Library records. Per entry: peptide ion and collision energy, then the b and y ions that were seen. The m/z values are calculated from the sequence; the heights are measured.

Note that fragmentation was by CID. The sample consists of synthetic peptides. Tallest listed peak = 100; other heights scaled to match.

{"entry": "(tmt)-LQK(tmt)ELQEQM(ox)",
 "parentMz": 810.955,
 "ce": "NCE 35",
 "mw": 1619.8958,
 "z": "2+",
 "data": {"294.112": [2, "y2"], "343.254": [6, "b1"], "423.154": [1, "y3"], "471.313": [5, "b2"], "479.310": [10, "b4²⁺"], "535.852": [8, "b5²⁺"], "551.213": [2, "y4"], "599.882": [36, "b6²⁺"], "664.297": [55, "y5"], "728.432": [100, "b8²⁺"], "793.340": [8, "y6"], "828.571": [6, "b3"], "957.613": [13, "b4"], "1070.697": [15, "b5"], "1150.598": [4, "y7"], "1198.756": [13, "b6"], "1278.656": [4, "y8"], "1327.799": [14, "b7"], "1455.857": [2, "b8"]}}

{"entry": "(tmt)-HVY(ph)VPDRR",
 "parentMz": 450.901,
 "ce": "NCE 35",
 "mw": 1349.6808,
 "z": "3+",
 "data": {"166.114": [83, "y2²⁺"], "175.119": [33, "y1"], "184.118": [1, "b1²⁺"], "223.627": [3, "y3²⁺"], "272.154": [100, "y4²⁺"], "321.688": [36, "y5²⁺"], "331.220": [12, "y2"], "355.167": [32, "b3²⁺"], "367.229": [26, "b1"], "404.701": [16, "b4²⁺"], "443.203": [41, "y6²⁺"], "446.247": [18, "y3"], "466.298": [12, "b2"], "492.737": [8, "y7²⁺"], "510.741": [5, "b6²⁺"], "543.300": [11, "y4"], "588.792": [25, "b7²⁺"], "642.368": [3, "y5"], "709.327": [15, "b3"], "808.396": [28, "b4"], "885.398": [4, "y6"], "1020.475": [43, "b6"]}}

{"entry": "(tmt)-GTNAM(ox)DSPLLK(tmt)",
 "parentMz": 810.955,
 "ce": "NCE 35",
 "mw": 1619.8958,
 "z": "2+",
 "data": {"376.276": [21, "y1"], "388.239": [3, "b2"], "489.360": [8, "y2"], "502.282": [6, "b3"], "573.319": [7, "b4"], "602.444": [2, "y3"], "699.497": [15, "y4"], "720.355": [4, "b5"], "786.529": [100, "y5"], "835.382": [52, "b6"], "901.556": [5, "y6"], "922.414": [8, "b7"], "1048.591": [3, "y7"], "1119.628": [2, "y8"], "1132.551": [4, "b9"], "1233.671": [2, "y9"], "1245.635": [11, "b10"]}}

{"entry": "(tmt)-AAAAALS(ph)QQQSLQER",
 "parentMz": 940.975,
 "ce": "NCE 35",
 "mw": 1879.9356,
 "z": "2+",
 "data": {"301.207": [17, "b1"], "304.162": [3, "y2"], "372.244": [38, "b2"], "432.220": [21, "y3"], "443.282": [51, "b3"], "444.730": [7, "y7²⁺"], "514.319": [60, "b4"], "545.304": [20, "y4"], "585.356": [66, "b5"], "592.259": [4, "y9²⁺"], "632.336": [42, "y5"], "648.801": [4, "y10²⁺"], "684.319": [9, "y11²⁺"], "698.440": [100, "b6"], "719.838": [13, "y12²⁺"], "755.357": [10, "y13²⁺"], "760.395": [39, "y6"], "790.875": [27, "y14²⁺"], "865.438": [20, "b7"], "888.453": [80, "y7"], "993.497": [11, "b8"], "1016.512": [53, "y8"], "1121.555": [10, "b9"], "1183.510": [31, "y9"], "1249.614": [18, "b10"], "1296.594": [9, "y10"], "1336.646": [7, "b11"], "1367.631": [16, "y11"], "1438.669": [11, "y12"], "1449.730": [10, "b12"], "1509.706": [11, "y13"], "1577.789": [5, "b13"], "1580.743": [10, "y14"], "1706.831": [17, "b14"]}}

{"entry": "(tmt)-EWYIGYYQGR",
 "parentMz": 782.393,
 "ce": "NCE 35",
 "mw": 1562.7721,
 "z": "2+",
 "data": {"232.140": [1, "y2"], "343.666": [4, "y5²⁺"], "359.213": [53, "b1"], "360.199": [12, "y3"], "523.262": [13, "y4"], "545.292": [47, "b2"], "686.326": [14, "y5"], "708.355": [89, "b3"], "743.347": [88, "y6"], "821.440": [51, "b4"], "856.431": [52, "y7"], "878.461": [44, "b5"], "1019.495": [68, "y8"], "1041.524": [57, "b6"], "1204.588": [27, "b7"], "1205.574": [100, "y9"], "1332.646": [11, "b8"], "1389.668": [14, "b9"]}}

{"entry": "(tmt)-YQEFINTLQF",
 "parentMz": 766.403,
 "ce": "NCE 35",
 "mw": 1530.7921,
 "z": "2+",
 "data": {"294.145": [30, "y2"], "393.234": [3, "b1"], "407.229": [7, "y3"], "508.277": [5, "y4"], "521.292": [4, "b2"], "622.320": [21, "y5"], "650.335": [7, "b3"], "735.404": [44, "y6"], "797.403": [18, "b4"], "882.472": [4, "y7"], "910.487": [52, "b5"], "1011.515": [1, "y8"], "1024.530": [22, "b6"], "1125.578": [23, "b7"], "1139.573": [1, "y9"], "1238.662": [100, "b8"], "1366.720": [1, "b9"]}}

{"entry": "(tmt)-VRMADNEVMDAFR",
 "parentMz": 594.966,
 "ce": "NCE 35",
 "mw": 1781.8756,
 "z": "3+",
 "data": {"175.119": [3, "y1"], "243.174": [2, "b2²⁺"], "308.694": [1, "b3²⁺"], "344.212": [2, "b4²⁺"], "393.224": [37, "y3"], "401.726": [64, "b5²⁺"], "458.747": [5, "b6²⁺"], "508.251": [7, "y4"], "523.269": [25, "b7²⁺"], "572.803": [20, "b8²⁺"], "584.259": [1, "y10²⁺"], "638.323": [6, "b9²⁺"], "639.292": [15, "y5"], "687.417": [6, "b4"], "695.836": [100, "b10²⁺"], "727.829": [1, "y12²⁺"], "731.355": [19, "b11²⁺"], "738.360": [11, "y6"], "802.444": [2, "b5"], "804.889": [7, "b12²⁺"], "867.403": [2, "y7"], "981.446": [21, "y8"], "1045.530": [1, "b7"]}}